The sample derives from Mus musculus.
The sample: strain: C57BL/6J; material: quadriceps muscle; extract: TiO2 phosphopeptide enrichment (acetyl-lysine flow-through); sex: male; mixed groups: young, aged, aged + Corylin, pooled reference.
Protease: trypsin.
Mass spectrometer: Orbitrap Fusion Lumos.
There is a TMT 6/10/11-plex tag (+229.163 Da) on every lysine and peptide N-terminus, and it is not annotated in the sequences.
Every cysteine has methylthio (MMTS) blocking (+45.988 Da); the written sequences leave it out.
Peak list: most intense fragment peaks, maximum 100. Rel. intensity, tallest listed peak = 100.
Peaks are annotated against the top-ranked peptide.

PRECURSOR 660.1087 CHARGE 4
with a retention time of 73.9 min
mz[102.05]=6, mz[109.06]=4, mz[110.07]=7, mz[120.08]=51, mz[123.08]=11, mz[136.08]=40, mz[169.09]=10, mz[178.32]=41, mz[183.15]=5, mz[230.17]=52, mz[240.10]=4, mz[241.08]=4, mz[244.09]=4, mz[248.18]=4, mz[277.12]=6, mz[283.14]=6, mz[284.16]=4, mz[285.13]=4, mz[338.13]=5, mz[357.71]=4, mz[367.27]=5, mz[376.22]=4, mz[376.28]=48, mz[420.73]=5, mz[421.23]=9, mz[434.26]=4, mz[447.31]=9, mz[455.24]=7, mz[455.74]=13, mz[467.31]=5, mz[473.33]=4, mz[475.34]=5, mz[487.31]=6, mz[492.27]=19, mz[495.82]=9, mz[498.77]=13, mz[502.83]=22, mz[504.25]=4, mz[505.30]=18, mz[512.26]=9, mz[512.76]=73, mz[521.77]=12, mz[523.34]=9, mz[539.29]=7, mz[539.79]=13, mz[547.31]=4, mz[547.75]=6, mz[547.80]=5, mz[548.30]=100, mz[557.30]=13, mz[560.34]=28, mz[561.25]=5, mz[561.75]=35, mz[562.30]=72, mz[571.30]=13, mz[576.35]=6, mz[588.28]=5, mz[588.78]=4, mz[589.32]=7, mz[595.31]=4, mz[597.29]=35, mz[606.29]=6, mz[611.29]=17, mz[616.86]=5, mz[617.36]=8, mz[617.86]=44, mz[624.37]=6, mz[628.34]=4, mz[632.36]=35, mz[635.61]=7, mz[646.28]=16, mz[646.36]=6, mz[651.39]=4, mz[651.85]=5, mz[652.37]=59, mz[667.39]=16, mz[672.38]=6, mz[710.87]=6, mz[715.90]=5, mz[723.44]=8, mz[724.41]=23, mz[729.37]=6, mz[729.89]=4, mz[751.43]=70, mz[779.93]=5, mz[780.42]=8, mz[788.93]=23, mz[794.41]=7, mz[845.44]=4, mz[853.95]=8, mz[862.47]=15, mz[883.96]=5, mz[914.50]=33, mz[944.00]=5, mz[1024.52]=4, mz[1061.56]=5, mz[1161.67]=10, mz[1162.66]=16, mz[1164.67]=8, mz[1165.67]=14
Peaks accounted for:
376.28	y(1) +K
447.31	y(2) +A
576.35	y(3) +E
467.31	y(4)(2+) +K
502.83	y(5)(2+) +A
560.34	y(6)(2+) +D
617.86	y(7)(2+) +D
667.39	y(8)(2+) +V
724.41	y(9)(2+) +N
788.93	y(10)(2+) +E
862.47	y(11)(2+) +F
944.00	y(12)(2+) +Y
434.26	b(2) +GF
505.30	b(3) +A
652.37	b(4) +F
751.43	b(5) +V
914.50	b(6) +Y
1061.56	b(7) +F
715.90	y(9)-NH3(2+)
779.93	y(10)-H2O(2+)
780.42	y(10)-NH3(2+)
853.95	y(11)-NH3(2+)
624.37	a(4)
723.44	a(5)
102.05	immonium E
120.08	immonium F
136.08	immonium Y
230.17	tag ion
Candidates, best first:
1. GFAFVYFENVDDAKEAK (0.99)
Modified residues: only the fixed ones
Molecular formula: C115[13C]12H188N23[15N]3O34
Monoisotopic mass: 2636.4095 Da
Protein match: Transformer-2 protein homolog beta (Tra2b, P62996)
Taxon: Mus musculus
Measured neutral mass: 2636.406 Da
Order not fixed by the main ion series: G1-F2